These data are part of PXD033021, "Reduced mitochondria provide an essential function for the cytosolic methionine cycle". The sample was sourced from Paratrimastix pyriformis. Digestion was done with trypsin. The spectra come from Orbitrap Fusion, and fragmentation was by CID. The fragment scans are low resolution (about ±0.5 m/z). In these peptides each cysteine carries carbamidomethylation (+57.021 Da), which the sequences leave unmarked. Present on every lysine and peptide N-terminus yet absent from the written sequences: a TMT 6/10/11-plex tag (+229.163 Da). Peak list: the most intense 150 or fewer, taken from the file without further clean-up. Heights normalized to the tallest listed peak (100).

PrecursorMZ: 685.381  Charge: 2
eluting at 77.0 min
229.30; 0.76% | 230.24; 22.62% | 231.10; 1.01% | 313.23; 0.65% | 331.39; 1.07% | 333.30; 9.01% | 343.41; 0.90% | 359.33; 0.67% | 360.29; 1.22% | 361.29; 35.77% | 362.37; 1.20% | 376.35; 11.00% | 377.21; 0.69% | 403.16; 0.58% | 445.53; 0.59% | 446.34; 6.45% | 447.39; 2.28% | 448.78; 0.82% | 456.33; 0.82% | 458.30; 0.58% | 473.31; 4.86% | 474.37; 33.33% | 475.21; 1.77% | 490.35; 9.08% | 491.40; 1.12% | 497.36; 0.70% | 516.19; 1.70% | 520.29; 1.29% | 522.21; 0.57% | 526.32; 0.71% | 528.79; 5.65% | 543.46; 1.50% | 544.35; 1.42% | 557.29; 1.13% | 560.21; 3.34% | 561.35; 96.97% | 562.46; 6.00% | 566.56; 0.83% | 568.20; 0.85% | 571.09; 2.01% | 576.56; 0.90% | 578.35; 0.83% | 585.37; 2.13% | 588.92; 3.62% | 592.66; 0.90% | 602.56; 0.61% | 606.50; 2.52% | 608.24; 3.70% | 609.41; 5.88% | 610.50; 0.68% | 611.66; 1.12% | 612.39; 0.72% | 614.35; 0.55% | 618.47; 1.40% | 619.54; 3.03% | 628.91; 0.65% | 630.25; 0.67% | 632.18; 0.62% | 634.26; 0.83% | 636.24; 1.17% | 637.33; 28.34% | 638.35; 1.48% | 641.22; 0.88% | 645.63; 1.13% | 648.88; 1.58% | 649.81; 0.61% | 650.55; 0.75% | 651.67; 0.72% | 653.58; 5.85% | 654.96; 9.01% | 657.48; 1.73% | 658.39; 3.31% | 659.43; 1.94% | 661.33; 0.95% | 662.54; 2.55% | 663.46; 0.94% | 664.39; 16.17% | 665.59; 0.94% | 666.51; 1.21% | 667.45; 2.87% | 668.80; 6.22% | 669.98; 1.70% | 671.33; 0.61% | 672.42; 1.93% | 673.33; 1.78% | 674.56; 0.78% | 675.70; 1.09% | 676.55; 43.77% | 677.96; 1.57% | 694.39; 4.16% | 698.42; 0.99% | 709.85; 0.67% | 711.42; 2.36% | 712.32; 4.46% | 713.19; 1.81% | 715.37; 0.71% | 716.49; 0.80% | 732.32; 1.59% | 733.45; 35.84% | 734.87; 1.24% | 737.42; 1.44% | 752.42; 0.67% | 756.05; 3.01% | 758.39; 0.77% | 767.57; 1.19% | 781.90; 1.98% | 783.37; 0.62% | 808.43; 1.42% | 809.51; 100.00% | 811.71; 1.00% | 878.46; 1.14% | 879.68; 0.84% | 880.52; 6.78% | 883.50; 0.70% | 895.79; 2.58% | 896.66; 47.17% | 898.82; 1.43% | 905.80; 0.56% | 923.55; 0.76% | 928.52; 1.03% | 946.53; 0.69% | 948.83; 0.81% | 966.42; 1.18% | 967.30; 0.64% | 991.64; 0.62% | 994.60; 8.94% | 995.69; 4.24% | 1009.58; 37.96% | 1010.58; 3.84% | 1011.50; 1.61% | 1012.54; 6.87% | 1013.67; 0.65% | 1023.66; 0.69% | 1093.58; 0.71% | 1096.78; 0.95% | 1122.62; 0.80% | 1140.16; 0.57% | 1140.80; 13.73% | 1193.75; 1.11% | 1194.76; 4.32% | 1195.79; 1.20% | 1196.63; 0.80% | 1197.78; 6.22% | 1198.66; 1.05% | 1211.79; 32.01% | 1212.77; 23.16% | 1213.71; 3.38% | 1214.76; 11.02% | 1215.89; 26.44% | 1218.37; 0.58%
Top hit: MLYGDANK (firm)
Mods: only the fixed ones | Monoisotopic mass: 1368.7477 Da | Intensity explained: 58% | From protein: NAD(P) transhydrogenase, mitochondrial (PAPYR_8461, B0F474) | Measured neutral mass: 1368.747 Da
Labelled peaks: 333.30 = a1, 361.29 = b1, 362.37 = b1 13C, 376.35 = y1, 377.21 = y1 13C, 446.34 = a2, 473.31 = y2-NH3, 474.37 = b2, 475.21 = b2 13C, 490.35 = y2, 491.40 = y2 13C, 561.35 = y3, 562.46 = y3 13C, 609.41 = a3, 619.54 = b3-H2O, 637.33 = b3, 638.35 = b3 13C, 658.39 = y4-H2O, 694.39 = b4, 733.45 = y5, 809.51 = b5, 880.52 = b6, 896.66 = y6, 994.60 = b7, 995.69 = b7 13C, 1009.58 = y7, 1010.58 = y7 13C